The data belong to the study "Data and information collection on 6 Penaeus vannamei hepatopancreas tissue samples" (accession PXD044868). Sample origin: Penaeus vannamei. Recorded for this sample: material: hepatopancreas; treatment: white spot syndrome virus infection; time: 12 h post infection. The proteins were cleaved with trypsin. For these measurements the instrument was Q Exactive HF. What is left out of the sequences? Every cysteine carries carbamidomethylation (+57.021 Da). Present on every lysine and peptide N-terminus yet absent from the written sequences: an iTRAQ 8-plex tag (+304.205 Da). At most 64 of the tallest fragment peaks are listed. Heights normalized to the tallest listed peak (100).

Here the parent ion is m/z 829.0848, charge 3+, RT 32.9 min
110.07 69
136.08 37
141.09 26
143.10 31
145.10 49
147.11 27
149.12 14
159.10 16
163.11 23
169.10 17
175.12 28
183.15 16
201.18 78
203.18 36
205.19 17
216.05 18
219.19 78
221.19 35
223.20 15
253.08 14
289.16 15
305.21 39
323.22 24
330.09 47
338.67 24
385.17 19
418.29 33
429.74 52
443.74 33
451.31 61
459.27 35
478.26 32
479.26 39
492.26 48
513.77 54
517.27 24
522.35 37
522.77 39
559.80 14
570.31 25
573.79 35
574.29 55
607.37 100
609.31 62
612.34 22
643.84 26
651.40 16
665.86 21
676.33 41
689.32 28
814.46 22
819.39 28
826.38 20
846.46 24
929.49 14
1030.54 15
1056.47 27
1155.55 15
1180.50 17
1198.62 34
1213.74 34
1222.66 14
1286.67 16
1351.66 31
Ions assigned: 175.12: y1 | 289.16: y3 | 459.27: y5 | 574.29: y6 | 689.32: y7 | 826.38: y8 | 1056.47: y10 | 1155.55: y11 | 418.29: b1 | 846.46: b5 | 492.26: b6++ | 573.79: b7++ | 609.31: b8++ | 665.86: b9++ | 110.07: imm H | 136.08: imm Y
Possible peptides:
#1 LEGQNHYALVTEHN[Deamidated]DLGGGR: 99%
Intensity explained: 27% | Cleavages seen: 13 of 19 | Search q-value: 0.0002 | Species: Penaeus vannamei | Precursor neutral mass: 2484.233 Da | Order not shown by the fragments: E2-N5, T11-E12, L16-G17